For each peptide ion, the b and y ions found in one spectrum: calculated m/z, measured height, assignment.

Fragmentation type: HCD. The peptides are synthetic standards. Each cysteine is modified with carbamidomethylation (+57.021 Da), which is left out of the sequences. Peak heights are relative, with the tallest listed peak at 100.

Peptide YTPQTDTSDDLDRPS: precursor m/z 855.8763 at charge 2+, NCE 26
(203.103 1) y2
(265.118 3) b2
(359.204 2) y3
(362.171 1) b3
(474.231 1) y4
(490.230 1) b4
(587.315 2) y5
(591.277 1) b5
(611.265 1) y11++
(675.294 1) y12++
(702.342 2) y6
(706.304 1) b6
(723.821 100) y13++
(754.829 1) b13++
(774.345 3) y14++
(803.355 1) b14++
(807.352 1) b7
(817.369 1) y7
(904.401 2) y8
(1005.448 3) y9
(1009.411 1) b9
(1120.475 3) y10
(1221.523 7) y11
(1349.582 1) y12
(1446.634 4) y13
(1508.650 1) b13

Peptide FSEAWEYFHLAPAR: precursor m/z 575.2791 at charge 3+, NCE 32
(175.119 23) y1
(235.108 49) b2
(246.156 3) y2
(332.698 34) y6++
(343.209 72) y3
(364.150 12) b3
(406.232 20) y7++
(414.246 93) y4
(435.187 7) b4
(487.764 35) y8++
(527.330 81) y5
(552.285 35) y9++
(645.325 78) y10++
(664.389 100) y6
(680.844 65) y11++
(745.365 42) y12++
(788.881 45) y13++
(811.457 72) y7
(974.521 60) y8
(1103.563 51) y9
(1289.643 9) y10
(1360.680 4) y11

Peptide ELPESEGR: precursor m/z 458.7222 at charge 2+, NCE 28
(175.119 1) y1
(232.140 2) y2
(243.134 6) b2
(337.659 100) y6++
(340.187 1) b3
(361.183 1) y3
(394.201 1) y7++
(448.215 12) y4
(577.258 8) y5
(674.310 37) y6
(787.394 1) y7

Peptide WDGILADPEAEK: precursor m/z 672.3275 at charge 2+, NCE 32
(147.113 6) y1
(276.155 4) y2
(302.114 18) b2
(347.193 13) y3
(359.135 39) b3
(472.219 5) b4
(476.235 2) y4
(573.288 100) y5
(688.315 16) y6
(759.352 34) y7
(872.436 56) y8
(985.520 7) y9
(1042.542 22) y10
(1157.568 15) y11

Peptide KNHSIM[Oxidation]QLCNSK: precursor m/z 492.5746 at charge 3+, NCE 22
(147.113 5) y1
(290.664 31) b5++
(348.188 6) y3
(364.181 74) b6++
(380.204 17) b3
(428.211 45) b7++
(448.702 100) y7++
(467.236 20) b4
(484.753 63) b8++
(505.244 13) y8++
(508.218 96) y4
(548.760 15) y9++
(564.768 5) b9++
(580.320 41) b5
(617.289 15) y10++
(621.302 50) y5
(621.790 13) b10++
(665.306 22) b11++
(674.311 41) y11++
(727.356 5) b6
(749.361 68) y6
(896.396 33) y7

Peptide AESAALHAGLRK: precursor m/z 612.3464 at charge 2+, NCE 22
(147.113 18) y1
(430.193 14) b5
(473.319 16) y4
(512.307 100) y10++
(539.294 39) b11++
(544.357 28) y5
(576.828 11) y11++
(680.336 29) b7
(681.415 44) y6
(751.373 14) b8
(794.500 23) y7
(865.537 14) y8
(1023.606 11) y10